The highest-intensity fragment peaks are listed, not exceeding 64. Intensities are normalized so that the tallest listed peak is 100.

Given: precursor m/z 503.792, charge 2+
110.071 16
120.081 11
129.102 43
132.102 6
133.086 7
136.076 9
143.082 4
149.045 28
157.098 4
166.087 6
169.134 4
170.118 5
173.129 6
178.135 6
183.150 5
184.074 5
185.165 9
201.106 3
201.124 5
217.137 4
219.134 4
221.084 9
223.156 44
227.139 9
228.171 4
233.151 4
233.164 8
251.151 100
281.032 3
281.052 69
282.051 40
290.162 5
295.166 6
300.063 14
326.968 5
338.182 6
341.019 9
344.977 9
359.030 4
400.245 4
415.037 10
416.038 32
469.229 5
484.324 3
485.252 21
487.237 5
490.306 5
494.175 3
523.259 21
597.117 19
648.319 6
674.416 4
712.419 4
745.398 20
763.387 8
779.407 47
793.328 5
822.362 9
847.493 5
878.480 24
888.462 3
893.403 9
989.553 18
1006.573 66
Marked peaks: y1+ +L 132.10; y2+ +Y 295.17; y4+ +PM 523.26; y7+ +AGK 779.41; y8+ +V 878.48; b2+ +KV 228.17; b5+ +AGK 484.32; b7+ +PM 712.42; prec+ 1006.57; Imm-Y 136.08
Putative IDs:
- KVAGKPMYL, 90%
Modifications: none; Calculated mass: 1005.5681 Da; Intensity explained: 21%; Cleavages seen: 5 of 8; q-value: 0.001; Order not fixed by the main ion series: A3-K5, P6-M7

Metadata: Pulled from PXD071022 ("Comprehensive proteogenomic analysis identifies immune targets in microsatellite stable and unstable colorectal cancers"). This one is from Homo sapiens. Sample details: material: primary tumor tissue (colon); clinical group: colorectal adenocarcinoma; extract: HLA class I peptides (W6/32 immunoprecipitation). No enzymatic digestion preceded the measurement of these peptides. The mass spectrometer used for acquisition was Orbitrap Ascend.